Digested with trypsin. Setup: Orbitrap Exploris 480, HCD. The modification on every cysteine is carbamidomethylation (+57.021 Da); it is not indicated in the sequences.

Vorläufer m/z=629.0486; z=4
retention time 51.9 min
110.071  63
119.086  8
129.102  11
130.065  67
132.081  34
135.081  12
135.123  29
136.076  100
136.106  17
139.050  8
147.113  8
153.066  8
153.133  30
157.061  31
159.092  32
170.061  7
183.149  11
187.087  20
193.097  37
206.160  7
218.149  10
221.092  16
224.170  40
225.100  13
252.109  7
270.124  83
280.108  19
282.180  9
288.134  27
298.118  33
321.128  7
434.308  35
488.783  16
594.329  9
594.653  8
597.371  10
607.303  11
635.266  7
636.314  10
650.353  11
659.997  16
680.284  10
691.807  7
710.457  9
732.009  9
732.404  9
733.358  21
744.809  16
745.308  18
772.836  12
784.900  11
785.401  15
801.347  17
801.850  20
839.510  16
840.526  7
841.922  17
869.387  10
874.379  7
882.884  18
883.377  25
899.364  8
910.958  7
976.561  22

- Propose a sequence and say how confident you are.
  {"EWGYASHNGPDHWHELYPIAK(+6)": 0.99}

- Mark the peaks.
  y1 (153.133), y2 (224.170), y4 (434.308), y5 (597.371), y6 (710.457), y7 (839.510), y8 (976.561), y8²⁺ (488.783), y10²⁺ (650.353), y13²⁺ (784.900), y14²⁺ (841.922), y15³⁺ (607.303), y16³⁺ (636.314), y17³⁺ (659.997), y19³⁺ (733.358), y1-H2O (135.123), y1-NH3 (136.106), y2-H2O (206.160), b2-H2O (298.118), a2 (288.134), int GY-CO (193.097), int GY (221.092), int SH (225.100), int HN (252.109), int PIA (282.180), imm(H) (110.071), imm(Y) (136.076), imm(W) (159.092), y13²⁺ 13C (785.401)

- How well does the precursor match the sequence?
  Since the calculated m/z is 629.0487, the error works out to -0.1 ppm.

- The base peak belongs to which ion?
  The ion imm(Y) accounts for m/z 136.076: the immonium ion of tyrosine.

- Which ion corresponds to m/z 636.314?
  The signal at m/z 636.314 is annotated y16³⁺: the last 16 residues (SHNGPDHWHELYPIAK), charge 3+.